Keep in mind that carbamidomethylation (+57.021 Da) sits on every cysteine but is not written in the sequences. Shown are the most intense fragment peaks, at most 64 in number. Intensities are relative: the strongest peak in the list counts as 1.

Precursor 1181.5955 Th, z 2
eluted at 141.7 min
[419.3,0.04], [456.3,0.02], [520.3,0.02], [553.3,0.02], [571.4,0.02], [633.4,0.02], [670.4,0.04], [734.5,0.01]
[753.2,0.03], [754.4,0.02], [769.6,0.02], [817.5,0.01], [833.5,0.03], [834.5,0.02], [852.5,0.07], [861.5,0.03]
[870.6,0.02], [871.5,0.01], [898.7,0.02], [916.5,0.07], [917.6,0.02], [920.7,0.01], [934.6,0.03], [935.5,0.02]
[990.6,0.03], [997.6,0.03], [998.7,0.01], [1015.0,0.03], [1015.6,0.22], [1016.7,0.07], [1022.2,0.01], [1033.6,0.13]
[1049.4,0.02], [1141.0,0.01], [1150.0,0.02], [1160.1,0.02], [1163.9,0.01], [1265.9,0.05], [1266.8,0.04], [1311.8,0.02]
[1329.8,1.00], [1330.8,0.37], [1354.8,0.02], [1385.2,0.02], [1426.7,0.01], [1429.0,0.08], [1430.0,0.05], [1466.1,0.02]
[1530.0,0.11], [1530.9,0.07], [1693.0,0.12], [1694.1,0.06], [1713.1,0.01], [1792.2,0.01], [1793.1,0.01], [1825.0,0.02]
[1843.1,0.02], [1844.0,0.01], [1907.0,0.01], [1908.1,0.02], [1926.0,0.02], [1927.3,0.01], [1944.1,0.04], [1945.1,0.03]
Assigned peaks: y_3 419.3, y_5 633.4, y_7 861.5, y_8 990.6, y_11 1329.8, y_12 1429.0, y_13 1530.0, y_14 1693.0, b_6 571.4, b_7 670.4, b_8 833.5, b_9 934.6, b_10 1033.6, b_17 1843.1, b_18 1944.1, b_9-H2O 916.5, b_10-H2O 1015.6, b_13-H2O 1354.8, b_18-H2O 1926.0, b_8 iso1 834.5, b_9-H2O iso1 917.6, b_9 iso1 935.5, b_10-H2O iso1 1016.7, y_11 iso1 1330.8, y_12 iso1 1430.0, y_13 iso1 1530.9, y_14 iso1 1694.1, b_17 iso1 1844.0, b_18 iso1 1945.1
What it could be:
- VGGELDVYTVPELEEVLTPM[Oxidation]R | 0.99
Mods: oxidation on M20 | Elemental formula: C104H168N24O36S | Calculated mass: 2361.1774 Da | Explained intensity: 79% | Cleavages seen: 10 of 20 | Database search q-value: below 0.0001 | Protein: Anti-sigma-B factor antagonist (rsbV, P66837) | Residues: 18-38 | Precursor neutral mass: 2361.176 Da

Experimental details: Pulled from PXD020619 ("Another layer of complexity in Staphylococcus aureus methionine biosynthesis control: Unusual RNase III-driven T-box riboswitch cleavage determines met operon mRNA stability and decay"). Origin (species): Staphylococcus aureus subsp. aureus str. Newman. Sample details: strain: Newman; material: cells; medium: chemically defined medium without methionine; treatment: methionine addition after methionine deprivation; dose: 10 mM methionine; time: 60 min after methionine addition; method: Orbitrap Elite, label-free. Peptides were produced with trypsin as the protease. The spectra were recorded with CID fragmentation. MS2 resolution: low (0.5 m/z tolerance).